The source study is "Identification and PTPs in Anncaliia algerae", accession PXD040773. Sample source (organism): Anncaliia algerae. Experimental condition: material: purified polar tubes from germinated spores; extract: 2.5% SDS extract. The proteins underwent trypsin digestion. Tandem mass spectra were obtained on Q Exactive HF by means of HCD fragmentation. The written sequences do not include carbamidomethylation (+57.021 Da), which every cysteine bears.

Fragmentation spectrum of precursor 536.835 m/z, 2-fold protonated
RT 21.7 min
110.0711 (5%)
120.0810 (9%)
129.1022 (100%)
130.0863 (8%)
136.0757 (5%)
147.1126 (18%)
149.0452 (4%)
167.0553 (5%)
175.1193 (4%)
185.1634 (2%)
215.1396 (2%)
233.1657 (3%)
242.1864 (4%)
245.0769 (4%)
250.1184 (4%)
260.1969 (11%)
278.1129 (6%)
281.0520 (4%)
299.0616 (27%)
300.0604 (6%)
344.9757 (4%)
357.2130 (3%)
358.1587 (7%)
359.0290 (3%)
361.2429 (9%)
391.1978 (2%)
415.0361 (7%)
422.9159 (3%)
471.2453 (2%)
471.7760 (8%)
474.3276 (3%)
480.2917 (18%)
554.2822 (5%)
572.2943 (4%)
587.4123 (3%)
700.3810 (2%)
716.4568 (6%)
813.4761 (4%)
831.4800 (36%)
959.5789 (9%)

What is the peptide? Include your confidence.
IKDELLTLK (prob. 99%)

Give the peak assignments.
129.10 = y1-H2O; 130.09 = y1-NH3; 147.11 = y1; 242.19 = b2; 260.20 = y2; 357.21 = b3; 358.16 = int DEL; 361.24 = y3; 471.25 = int DELL; 471.78 = y8-NH3^2; 474.33 = y4; 480.29 = y8^2; 587.41 = y5; 716.46 = y6; 813.48 = b7; 831.48 = y7; 959.58 = y8

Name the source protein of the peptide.
SUN domain-containing protein (H312_02693, A0A059EYC0), residues 111 to 119.

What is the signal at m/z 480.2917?
That's y8^2 at m/z 480.2917, in other words the last 8 residues (KDELLTLK), charge 2+.

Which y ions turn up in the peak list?
y1, y2, y3, y4, y5, y6, y7 and y8.